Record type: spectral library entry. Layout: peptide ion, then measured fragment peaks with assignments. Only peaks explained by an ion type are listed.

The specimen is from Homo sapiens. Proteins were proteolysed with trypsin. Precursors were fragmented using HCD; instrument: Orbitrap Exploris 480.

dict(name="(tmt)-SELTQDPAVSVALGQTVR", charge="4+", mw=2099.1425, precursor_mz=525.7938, masses=[175.119,230.170,268.165,284.124,446.243,559.332,560.315,599.357,642.378,660.380,673.402,744.439,843.521,903.463,930.539], heights=[51,41,12,16,69,66,100,13,23,19,30,29,15,51,22], annotation=["y1","tag ion","int(PAV)","int(DPA)","b2","b3","y5","y12(2+)","b4-18","b4","y6","y7","y8","b6","y9"])
ID confidence: secure, 99%